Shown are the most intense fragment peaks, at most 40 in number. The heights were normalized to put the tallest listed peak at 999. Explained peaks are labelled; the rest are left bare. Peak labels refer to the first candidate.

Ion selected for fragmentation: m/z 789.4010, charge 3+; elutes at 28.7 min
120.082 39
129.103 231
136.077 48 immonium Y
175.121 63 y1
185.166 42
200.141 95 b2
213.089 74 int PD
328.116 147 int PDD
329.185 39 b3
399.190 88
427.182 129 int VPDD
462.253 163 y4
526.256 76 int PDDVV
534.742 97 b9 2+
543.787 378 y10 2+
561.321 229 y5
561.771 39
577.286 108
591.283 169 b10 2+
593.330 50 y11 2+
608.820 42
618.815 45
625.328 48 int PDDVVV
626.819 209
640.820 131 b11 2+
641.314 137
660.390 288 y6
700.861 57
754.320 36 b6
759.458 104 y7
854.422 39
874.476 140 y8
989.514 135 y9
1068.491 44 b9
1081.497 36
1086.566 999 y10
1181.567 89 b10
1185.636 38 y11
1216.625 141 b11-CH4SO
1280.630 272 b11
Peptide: AKEYM[+15.9949]DKGELVPDDVVVGMVR (99%)
Mods: oxidation on M5 | Molecular formula: C102H168N26O34S2 | Calculated mass: 2365.1658 Da | Precursor error: +6.5 ppm | Precursor neutral mass: 2365.181 Da

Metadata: Sampled organism(s): Desulfofundulus sp. TPOSR. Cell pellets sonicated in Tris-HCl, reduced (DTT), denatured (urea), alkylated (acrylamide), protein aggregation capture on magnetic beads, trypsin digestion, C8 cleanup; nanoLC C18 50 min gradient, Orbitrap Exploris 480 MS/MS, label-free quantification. Sample details: strain: TPOSR (DSM 110707); genome: GCF_011393055.1; material: cells; treatment: lactate (20 mM) as electron donor; time: mid-exponential phase. Protein digestion was performed with trypsin. The measurements used Orbitrap Exploris 480 as the mass spectrometer and HCD for fragmentation.